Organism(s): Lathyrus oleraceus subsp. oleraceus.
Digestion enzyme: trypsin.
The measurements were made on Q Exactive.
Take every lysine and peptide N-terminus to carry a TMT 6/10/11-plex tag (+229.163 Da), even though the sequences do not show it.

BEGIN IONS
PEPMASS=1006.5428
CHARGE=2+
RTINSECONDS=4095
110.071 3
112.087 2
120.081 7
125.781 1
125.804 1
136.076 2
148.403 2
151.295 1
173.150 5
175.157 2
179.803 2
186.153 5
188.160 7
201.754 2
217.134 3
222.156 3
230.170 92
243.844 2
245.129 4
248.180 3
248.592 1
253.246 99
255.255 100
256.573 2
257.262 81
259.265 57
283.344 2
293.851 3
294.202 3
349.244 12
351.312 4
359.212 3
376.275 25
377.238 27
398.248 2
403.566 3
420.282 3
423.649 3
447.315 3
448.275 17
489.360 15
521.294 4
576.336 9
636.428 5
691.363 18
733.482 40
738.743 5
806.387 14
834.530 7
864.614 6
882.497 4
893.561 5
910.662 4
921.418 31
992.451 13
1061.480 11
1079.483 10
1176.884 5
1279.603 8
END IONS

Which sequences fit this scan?
FAQDDDASVTPFLK
Posterior probability: 0.99

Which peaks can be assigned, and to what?
230.170  tag ion
733.482  y4
921.418  b6
377.238  b1
376.275  y1
691.363  b4
448.275  b2
489.360  y2
806.387  b5
992.451  b7
349.244  a1
1061.480  b8-H2O
1079.483  b8
576.336  b3
1279.603  b10
834.530  y5
120.081  immonium F
636.428  y3
420.282  a2

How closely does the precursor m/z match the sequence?
The calculated m/z equals 1006.5407; accordingly, the error equals +2.1 ppm.

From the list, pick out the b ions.
b1, b2, b3, b4, b5, b6, b7, b8 and b10.

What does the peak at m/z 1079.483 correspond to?
m/z 1079.483 is due to b8, that is, the first 8 residues (FAQDDDAS), charge 1+.

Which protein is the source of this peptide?
Uncharacterized protein (KIW84_058437, A0A9D4X7D9, Pisum sativum), residues 265 to 278.